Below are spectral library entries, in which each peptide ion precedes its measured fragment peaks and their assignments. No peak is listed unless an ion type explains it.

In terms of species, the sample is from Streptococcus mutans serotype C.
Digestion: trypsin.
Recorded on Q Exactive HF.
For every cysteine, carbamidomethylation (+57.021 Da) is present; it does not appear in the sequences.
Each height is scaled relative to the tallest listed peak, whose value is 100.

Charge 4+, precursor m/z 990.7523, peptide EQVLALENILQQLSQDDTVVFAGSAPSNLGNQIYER
299.135	5	PSN internal
304.161	5	y2
339.165	16	b3-H2O
357.176	13	b3
370.208	5	LQQ internal
412.218	4	PSNL internal
428.214	2	ALEN internal
431.177	2	DDTV internal
452.253	9	b4-H2O
467.224	12	y3
470.261	8	b4
513.305	2	a5
523.285	11	b5-H2O
541.301	11	b5
580.311	6	y4
636.366	4	b6-H2O
637.357	4	b6-NH3
645.823	14	y11 2+
654.383	12	b6
708.364	2	y5
765.421	2	b7-H2O
783.422	6	b7
822.412	5	y6
879.431	29	y7
897.464	10	b8
992.528	13	y8
1010.555	16	b9
1106.568	8	y9
1123.626	6	b10
1193.582	6	y10
1251.697	2	b11
1272.632	2	y11-H2O
1273.616	9	y11-NH3
1290.644	100	y11
1361.682	10	y12
1379.743	2	b12
1448.700	5	y13
1487.713	2	y14-H2O
1488.702	2	y14-NH3
1505.722	16	y14
1576.769	9	y15
1723.840	11	y16
1822.918	3	y17
Posterior probability: 99%

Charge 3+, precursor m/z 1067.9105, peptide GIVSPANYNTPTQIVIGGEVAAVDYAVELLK
229.118	8	EV internal
244.093	13	GGE internal
260.198	10	y2
270.181	36	b3
286.140	11	GEV internal
309.154	13	PTQ-H2O internal
327.166	12	PTQ internal
343.160	9	GGEV internal
350.133	7	DYA internal
357.214	29	b4
373.281	10	y3
414.197	8	NTPT internal
449.201	8	AVDY internal
502.325	29	y4
525.305	8	b6
539.318	11	PTQIV internal
601.393	23	y5
639.341	9	b7
672.431	15	y6
835.487	38	y7
950.515	59	y8
1000.477	14	b10-NH3
1017.498	30	b10
1049.595	45	y9
1120.625	80	y10
1191.660	100	y11
1290.718	26	y12
1326.620	9	b13-NH3
1343.651	29	b13
1456.735	26	b14
1476.772	30	y14
1533.825	59	y15
1646.876	25	y16
Posterior probability: 99%

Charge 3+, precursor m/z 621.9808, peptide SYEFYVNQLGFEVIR
136.075	49	Imm-Y
175.118	25	y1
205.097	5	GF internal
223.107	65	a2
243.109	6	NQ internal
251.103	21	b2
277.118	6	EF internal
283.145	7	FY-CO internal
311.138	4	FY internal
342.176	5	VNQ internal
380.143	13	b3
387.270	14	y3
440.180	5	YEF internal
516.312	9	y4
663.376	17	y5
720.402	100	y6
833.485	23	y7
1075.583	7	y9
Posterior probability: 99%

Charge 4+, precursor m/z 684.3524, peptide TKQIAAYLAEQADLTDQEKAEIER
201.087	16	AE internal
358.208	14	b3
471.287	14	b4
542.336	24	b5
546.285	15	y4
559.271	15	y9 2+
609.805	18	y10 2+
613.368	47	b6
617.324	67	y5
666.339	18	y11 2+
666.846	21	y11 2+ iso1
723.864	18	y12 2+
745.411	22	y6
759.374	62	y13 2+
776.436	100	b7
814.887	27	y14-NH3 2+
823.396	22	y14 2+
889.505	21	b8
1002.519	24	y8
1117.545	16	y9
1218.580	57	y10
Posterior probability: 99%

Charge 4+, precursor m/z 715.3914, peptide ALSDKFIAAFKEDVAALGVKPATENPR
201.124	2	LS internal
244.130	2	DK internal
272.170	5	y2
369.183	2	b4-H2O
386.215	6	y3
392.702	6	y7 2+
456.749	4	y8 2+
478.229	4	SDKF internal
515.278	2	b5
616.311	8	y5
644.341	4	b6-H2O
662.361	14	b6
687.340	11	y6
718.878	2	b13 2+
767.377	3	y7-NH3
769.419	6	y15 2+
775.438	8	b7
784.396	100	y7
825.439	4	y16-NH3 2+
833.938	8	y16 2+
846.474	8	b8
897.985	5	y17 2+
912.491	15	y8
917.512	10	b9
971.525	5	y18 2+
1064.576	8	b10
1068.579	16	y10
1181.680	6	y11
Posterior probability: 99%